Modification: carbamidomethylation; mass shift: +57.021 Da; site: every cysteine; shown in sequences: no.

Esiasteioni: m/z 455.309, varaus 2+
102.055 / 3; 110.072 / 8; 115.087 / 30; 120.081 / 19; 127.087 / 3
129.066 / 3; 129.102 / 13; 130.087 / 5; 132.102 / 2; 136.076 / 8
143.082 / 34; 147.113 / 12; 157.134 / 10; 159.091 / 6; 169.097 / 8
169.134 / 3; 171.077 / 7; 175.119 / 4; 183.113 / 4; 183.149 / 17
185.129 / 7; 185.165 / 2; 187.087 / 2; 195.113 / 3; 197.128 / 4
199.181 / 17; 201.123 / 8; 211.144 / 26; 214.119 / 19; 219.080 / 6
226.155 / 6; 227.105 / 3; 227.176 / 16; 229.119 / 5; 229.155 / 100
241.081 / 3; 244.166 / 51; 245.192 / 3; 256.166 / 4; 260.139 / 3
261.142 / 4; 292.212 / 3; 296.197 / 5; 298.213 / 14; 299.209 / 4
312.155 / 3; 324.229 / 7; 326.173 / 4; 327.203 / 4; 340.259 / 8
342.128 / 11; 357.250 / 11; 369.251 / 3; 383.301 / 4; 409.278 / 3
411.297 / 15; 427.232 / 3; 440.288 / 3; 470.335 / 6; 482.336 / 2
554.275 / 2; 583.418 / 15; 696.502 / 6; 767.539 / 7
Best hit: AAALLIIPK (prob. 99%)
PTMs: none; Chemical formula: C44H80N10O10; Matched intensity: 44%; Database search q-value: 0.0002; Protein match: T-complex protein 1 subunit alpha (TCP1, P12612); Organism: Saccharomyces cerevisiae; Measured neutral mass: 908.603 Da; Cleavage: one end was not made by the enzyme; Order not fixed by the main ion series: none
Annotation:
102.055 / 3 (unknown); 110.072 / 8 (unknown); 115.087 / 30 (a2); 120.081 / 19 (unknown); 127.087 / 3 (unknown)
129.066 / 3 (unknown); 129.102 / 13 (y1-H2O); 130.087 / 5 (y1-NH3); 132.102 / 2 (unknown); 136.076 / 8 (unknown)
143.082 / 34 (b2); 147.113 / 12 (y1); 157.134 / 10 (unknown); 159.091 / 6 (unknown); 169.097 / 8 (unknown)
169.134 / 3 (unknown); 171.077 / 7 (unknown); 175.119 / 4 (unknown); 183.113 / 4 (unknown); 183.149 / 17 (unknown)
185.129 / 7 (unknown); 185.165 / 2 (unknown); 187.087 / 2 (unknown); 195.113 / 3 (unknown); 197.128 / 4 (unknown)
199.181 / 17 (unknown); 201.123 / 8 (unknown); 211.144 / 26 (unknown); 214.119 / 19 (b3); 219.080 / 6 (unknown)
226.155 / 6 (y2-H2O); 227.105 / 3 (unknown); 227.176 / 16 (unknown); 229.119 / 5 (unknown); 229.155 / 100 (unknown)
241.081 / 3 (unknown); 244.166 / 51 (y2); 245.192 / 3 (unknown); 256.166 / 4 (int AAL); 260.139 / 3 (unknown)
261.142 / 4 (unknown); 292.212 / 3 (y5(2+)); 296.197 / 5 (unknown); 298.213 / 14 (int ALL); 299.209 / 4 (a4)
312.155 / 3 (unknown); 324.229 / 7 (int IIP); 326.173 / 4 (unknown); 327.203 / 4 (b4); 340.259 / 8 (int LLI)
342.128 / 11 (unknown); 357.250 / 11 (y3); 369.251 / 3 (int AALL); 383.301 / 4 (unknown); 409.278 / 3 (unknown)
411.297 / 15 (int ALLI); 427.232 / 3 (unknown); 440.288 / 3 (b5); 470.335 / 6 (y4); 482.336 / 2 (unknown)
554.275 / 2 (unknown); 583.418 / 15 (y5); 696.502 / 6 (y6); 767.539 / 7 (y7)

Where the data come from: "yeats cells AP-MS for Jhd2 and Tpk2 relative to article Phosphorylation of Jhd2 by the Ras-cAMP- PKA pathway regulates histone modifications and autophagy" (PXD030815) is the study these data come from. The sample was taken from Saccharomyces cerevisiae. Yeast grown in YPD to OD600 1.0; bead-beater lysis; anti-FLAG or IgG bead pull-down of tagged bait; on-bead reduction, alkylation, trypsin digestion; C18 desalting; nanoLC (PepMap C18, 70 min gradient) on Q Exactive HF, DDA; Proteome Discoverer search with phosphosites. Conditions of this sample: material: affinity-purified protein complexes from cell lysate; medium: YPD rich medium; time: grown to OD600 1.0; extract: anti-FLAG or IgG bead affinity purification, on-bead trypsin digest. Proteolysis was carried out with trypsin. Precursors were fragmented using HCD; instrument: Q Exactive HF.